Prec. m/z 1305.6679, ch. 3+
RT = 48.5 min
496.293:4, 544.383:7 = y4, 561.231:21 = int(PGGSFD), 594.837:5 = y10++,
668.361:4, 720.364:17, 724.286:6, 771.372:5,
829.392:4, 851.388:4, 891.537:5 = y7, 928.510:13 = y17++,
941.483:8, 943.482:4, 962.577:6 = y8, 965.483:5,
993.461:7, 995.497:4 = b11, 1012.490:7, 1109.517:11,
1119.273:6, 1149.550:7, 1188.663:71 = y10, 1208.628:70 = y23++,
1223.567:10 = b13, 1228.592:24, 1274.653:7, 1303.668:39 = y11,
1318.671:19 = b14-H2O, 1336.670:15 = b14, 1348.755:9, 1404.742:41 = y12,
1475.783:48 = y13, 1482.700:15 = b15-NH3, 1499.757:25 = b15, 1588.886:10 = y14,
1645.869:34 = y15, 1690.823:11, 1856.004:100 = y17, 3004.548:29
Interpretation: VAGNGPLGEAEDLLYPGGSFDPLGLATDPEAFAELK[Carbamidomethyl]VK [0.35]

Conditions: Organism(s): Arabidopsis thaliana. Experimental condition: strain: Col-0; time: 2.5 weeks growth; medium: soil, 16 hour photoperiod. Digestion of the proteins employed trypsin. Tandem mass spectra were obtained on Q Exactive.